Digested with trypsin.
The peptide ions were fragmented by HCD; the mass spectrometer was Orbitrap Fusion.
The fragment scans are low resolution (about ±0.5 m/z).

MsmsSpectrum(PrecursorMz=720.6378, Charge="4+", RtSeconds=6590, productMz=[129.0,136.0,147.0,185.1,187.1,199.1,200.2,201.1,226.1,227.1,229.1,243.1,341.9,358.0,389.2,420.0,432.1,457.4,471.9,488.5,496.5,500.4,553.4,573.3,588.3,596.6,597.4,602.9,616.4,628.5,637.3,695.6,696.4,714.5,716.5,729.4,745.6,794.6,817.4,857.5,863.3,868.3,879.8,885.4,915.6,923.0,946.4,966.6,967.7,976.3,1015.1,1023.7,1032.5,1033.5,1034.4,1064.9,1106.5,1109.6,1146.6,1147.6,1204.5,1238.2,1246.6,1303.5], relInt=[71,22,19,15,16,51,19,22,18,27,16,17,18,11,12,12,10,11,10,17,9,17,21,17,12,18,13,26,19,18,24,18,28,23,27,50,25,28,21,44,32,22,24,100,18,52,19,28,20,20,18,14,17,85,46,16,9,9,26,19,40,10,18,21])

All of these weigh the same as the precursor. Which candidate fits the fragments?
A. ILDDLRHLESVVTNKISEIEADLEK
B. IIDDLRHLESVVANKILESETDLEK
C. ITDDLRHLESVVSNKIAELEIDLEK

A, i.e. ILDDLRHLESVVTNKISEIEADLEK. Per candidate, the matched b and y ions number 26 for A, 20 for B and 11 for C.

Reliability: 0.99
Peak labels: {"147.0": "y1", "389.2": "y3", "817.4": "y7", "946.4": "y8", "1033.5": "y9", "1146.6": "y10", "745.6": "y13++", "885.4": "y23+++", "923.0": "y24+++", "227.1": "b2", "863.3": "b7", "432.1": "b7++", "553.4": "b9++", "616.4": "b16+++", "1032.5": "b18++", "1246.6": "b22++", "129.0": "y1-H2O", "199.1": "a2", "716.5": "precursor-H2O++++", "1034.4": "y9 13C", "1147.6": "y10 13C"}